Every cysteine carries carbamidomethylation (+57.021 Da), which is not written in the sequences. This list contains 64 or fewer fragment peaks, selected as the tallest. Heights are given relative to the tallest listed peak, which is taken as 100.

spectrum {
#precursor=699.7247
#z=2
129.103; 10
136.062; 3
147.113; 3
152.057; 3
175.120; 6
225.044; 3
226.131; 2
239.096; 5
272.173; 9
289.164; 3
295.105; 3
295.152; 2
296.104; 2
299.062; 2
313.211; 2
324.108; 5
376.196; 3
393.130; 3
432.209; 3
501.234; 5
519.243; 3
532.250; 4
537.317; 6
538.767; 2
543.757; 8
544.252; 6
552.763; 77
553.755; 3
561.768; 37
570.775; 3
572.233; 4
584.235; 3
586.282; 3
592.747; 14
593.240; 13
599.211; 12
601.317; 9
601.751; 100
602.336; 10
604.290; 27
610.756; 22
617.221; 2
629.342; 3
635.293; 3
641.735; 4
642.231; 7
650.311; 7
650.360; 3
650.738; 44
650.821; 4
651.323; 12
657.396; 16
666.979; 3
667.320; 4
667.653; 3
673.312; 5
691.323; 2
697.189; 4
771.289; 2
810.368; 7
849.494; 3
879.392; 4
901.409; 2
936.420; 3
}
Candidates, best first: {"S[Phospho]RS[Phospho]HS[Phospho]PMSNR": "99%"}
Mods: phosphorylation on S1, phosphorylation on S3 and phosphorylation on S5
Intensity explained: 19%
Bond coverage: 6 of 9
Measured neutral mass: 1397.435 Da
Peaks accounted for: 175.120 (y(1)); 289.164 (y(2)); 376.196 (y(3)); 604.290 (y(5)); 771.289 (y(6)); 324.108 (b(2)); 586.282 (y(5)-H2O); 673.312 (y(6)-H3PO4); 810.368 (y(7)-H3PO4); 226.131 (b(2)-H3PO4); 393.130 (b(3)-H3PO4); 697.189 (b(5)-H3PO4); 650.738 (parent-H3PO4^2)

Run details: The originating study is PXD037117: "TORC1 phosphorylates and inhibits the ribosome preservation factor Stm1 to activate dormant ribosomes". Species listed for the study: Saccharomyces cerevisiae and Homo sapiens. Sample conditions: extract: phosphopeptides (Fe(III)-IMAC enrichment). The spectra were recorded on Orbitrap Fusion Lumos.